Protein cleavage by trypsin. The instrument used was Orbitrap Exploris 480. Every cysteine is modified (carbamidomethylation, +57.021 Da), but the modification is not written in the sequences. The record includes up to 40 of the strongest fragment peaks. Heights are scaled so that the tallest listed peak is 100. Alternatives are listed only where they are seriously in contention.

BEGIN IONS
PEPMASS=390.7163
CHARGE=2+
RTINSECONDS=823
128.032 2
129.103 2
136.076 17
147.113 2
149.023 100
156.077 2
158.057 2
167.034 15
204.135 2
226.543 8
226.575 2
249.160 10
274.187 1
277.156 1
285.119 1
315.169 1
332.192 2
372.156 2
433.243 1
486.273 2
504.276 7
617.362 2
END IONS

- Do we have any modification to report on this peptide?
  No, none.

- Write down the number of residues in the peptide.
  7 residues in total.

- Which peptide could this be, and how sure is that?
  YIATQGK
Conf.: probable
Lower-ranked matches: YLATQGK (unlikely)

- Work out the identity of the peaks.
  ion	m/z
imm. Y	136.076
a2	249.160
y5	504.276
y2	204.135
y1	147.113
y6	617.362
y1-H2O	129.103
y3	332.192
y5-H2O	486.273
y4	433.243
y3-NH3	315.169
b2	277.156

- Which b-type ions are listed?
  b2.

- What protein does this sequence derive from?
  Valine--tRNA ligase (valS, A0A172T2A4, Fervidobacterium pennivorans), residues 93 to 99; the same sequence is also encoded elsewhere (other genes: 3).